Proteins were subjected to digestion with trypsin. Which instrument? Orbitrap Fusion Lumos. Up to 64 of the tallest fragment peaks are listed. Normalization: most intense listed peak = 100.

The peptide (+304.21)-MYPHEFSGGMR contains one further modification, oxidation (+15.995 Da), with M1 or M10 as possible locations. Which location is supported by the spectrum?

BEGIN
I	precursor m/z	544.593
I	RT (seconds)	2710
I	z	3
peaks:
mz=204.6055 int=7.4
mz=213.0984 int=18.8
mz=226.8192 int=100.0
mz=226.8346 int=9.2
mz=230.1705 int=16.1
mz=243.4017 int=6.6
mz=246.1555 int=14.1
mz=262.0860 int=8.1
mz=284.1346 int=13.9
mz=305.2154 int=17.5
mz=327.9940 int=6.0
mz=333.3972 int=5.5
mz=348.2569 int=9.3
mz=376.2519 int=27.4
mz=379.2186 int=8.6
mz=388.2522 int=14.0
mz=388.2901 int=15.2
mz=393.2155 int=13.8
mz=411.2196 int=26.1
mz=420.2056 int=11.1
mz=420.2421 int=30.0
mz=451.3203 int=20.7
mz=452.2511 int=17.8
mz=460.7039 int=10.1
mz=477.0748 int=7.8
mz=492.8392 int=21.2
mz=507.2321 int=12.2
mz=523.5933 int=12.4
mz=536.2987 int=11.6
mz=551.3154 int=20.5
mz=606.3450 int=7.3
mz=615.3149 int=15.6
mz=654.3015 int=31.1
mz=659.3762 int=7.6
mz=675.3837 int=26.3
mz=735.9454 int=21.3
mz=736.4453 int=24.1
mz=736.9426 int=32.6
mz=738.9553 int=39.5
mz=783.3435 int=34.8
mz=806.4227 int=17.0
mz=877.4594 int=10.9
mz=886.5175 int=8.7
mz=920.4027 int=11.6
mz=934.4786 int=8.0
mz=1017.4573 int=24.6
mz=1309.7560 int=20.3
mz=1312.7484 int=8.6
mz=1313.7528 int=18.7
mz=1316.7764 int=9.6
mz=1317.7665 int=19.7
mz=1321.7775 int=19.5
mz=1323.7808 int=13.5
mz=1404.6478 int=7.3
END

The ion evidence from y6 at 654.3015, y7 at 783.3435 and y9 at 1017.4573 matches a modified M1 and not a modification on M10. The site is M1, that is, (+304.21)-M(+15.99)YPHEFSGGMR.

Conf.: confident
Matched peaks: tag ion at 305.2154, y4 at 420.2056, b1 at 452.2511, y8++ at 460.7039, y5 at 507.2321, b2-CH4SO at 551.3154, b2 at 615.3149, y6 at 654.3015, y7 at 783.3435, y8 at 920.4027, y9 at 1017.4573